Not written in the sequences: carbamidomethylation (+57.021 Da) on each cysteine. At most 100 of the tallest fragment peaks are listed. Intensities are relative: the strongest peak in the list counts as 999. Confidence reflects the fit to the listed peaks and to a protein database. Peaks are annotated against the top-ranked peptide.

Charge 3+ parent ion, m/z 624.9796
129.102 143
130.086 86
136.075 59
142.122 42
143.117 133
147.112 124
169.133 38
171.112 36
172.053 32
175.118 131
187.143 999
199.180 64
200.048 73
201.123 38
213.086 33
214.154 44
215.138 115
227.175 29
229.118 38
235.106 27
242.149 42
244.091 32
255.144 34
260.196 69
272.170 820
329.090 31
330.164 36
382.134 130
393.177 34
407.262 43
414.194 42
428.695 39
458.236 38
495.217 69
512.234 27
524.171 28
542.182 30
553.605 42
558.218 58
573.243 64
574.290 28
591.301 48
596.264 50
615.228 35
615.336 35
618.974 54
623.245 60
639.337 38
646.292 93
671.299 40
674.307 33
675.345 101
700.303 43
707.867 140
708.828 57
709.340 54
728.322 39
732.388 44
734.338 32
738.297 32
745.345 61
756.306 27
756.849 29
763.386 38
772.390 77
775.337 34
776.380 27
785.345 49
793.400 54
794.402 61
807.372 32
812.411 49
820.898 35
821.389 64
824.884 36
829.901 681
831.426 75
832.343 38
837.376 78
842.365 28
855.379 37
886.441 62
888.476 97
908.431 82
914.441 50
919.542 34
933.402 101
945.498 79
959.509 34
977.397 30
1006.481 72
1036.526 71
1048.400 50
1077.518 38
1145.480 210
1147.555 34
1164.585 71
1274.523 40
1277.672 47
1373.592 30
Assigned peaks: 147.112: y1, 260.196: y2, 407.262: y3, 793.400: y6, 908.431: y7, 1036.526: y8, 1164.585: y9, 1277.672: y10, 639.337: y10++, 707.867: y11++, 772.390: y12++, 829.901: y13++, 553.605: y13+++, 886.441: y14++, 591.301: y14+++, 215.138: b2, 330.164: b3, 596.264: b5, 807.372: b13++, 129.102: y1-H2O, 130.086: y1-NH3, 776.380: y6-NH3, 1147.555: y9-NH3, 763.386: y12-H2O++, 820.898: y13-H2O++, 821.389: y13-NH3++, 187.143: a2, 618.974: p-H2O+++, 201.123: internal ID-CO, 214.154: internal IQ-CO, 229.118: internal ID, 242.149: internal IQ, 244.091: internal DQ, 382.134: internal DEH, 495.217: internal IDEH
Candidate sequences:
  TIDEHIQKDQEEFLK: 99%
Modified residues: none; Chemical formula: C82H129N21O29; Theoretical neutral mass: 1871.9265 Da; Matched intensity: 48%; Bonds covered: 12 of 14; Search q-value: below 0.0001

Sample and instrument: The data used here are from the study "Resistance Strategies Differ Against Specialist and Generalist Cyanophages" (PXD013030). The sample: organism: Synechococcus; treatment: cyanophage infection. Proteins were subjected to digestion with trypsin. Fragment spectra were generated by HCD and measured on Q Exactive.